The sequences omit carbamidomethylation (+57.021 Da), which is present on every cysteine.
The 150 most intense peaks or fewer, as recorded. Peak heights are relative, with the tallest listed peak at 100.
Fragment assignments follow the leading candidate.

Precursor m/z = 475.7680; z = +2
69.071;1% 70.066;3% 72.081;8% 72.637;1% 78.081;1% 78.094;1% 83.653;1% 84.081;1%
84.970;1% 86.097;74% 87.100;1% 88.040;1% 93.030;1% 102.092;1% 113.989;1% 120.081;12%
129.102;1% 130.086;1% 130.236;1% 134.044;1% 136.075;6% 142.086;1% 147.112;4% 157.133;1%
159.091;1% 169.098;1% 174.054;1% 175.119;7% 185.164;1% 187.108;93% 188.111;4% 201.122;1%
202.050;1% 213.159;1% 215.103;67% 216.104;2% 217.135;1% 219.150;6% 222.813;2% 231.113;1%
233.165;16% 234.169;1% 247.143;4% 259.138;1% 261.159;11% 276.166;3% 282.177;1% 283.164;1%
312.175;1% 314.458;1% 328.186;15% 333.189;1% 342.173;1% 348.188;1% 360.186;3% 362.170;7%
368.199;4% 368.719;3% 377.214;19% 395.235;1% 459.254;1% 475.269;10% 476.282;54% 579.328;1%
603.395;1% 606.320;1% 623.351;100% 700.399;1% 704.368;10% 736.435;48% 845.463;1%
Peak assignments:
mz,ion
175.12,y1 +R
276.17,y2 +T
377.21,y3 +T
623.35,y5 +FV
312.18,y5++
736.44,y6 +I
368.72,y6++
215.10,b2 +DV
328.19,b3 +I
259.14,y2-NH3
360.19,y3-NH3
459.25,y4-NH3
606.32,y5-NH3
88.04,a1
187.11,a2
185.16,VI-CO internal
201.12,VT internal
213.16,VI internal
219.15,FV-CO internal
233.17,IF-CO internal
247.14,FV internal
261.16,IF internal
72.08,imm. V
86.10,imm. L/I
120.08,imm. F
87.10,imm. L/I M+1
188.11,a2 M+1
216.10,b2 M+1
234.17,IF-CO internal M+1
Call: DVIFVTTR (very likely, 95%)
PTMs: none | Elemental formula: C43H71N11O13 | Calculated mass: 949.5233 Da | Matched intensity: 80% | Backbone bonds with an ion: 5 of 7 | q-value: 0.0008 | Neutral mass: 949.521 Da

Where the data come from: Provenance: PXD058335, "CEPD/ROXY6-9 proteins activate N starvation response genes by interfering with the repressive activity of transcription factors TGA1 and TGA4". Organism(s): Arabidopsis thaliana. Roots labeled with 150 µM biotin for 1 h; streptavidin bead enrichment of biotinylated proteins, SDS-PAGE in-gel trypsin digest, C18 StageTip cleanup; nanoLC-MS/MS on Q Exactive HF, DDA top10 HCD. Recorded for this sample: strain: Col-0; material: root; treatment: biotin 150 µM, 1 h; extract: streptavidin pull-down of biotinylated proteins. Cleaved with trypsin. These spectra were measured on Q Exactive HF. Note that fragments of known charge are reported as if singly charged.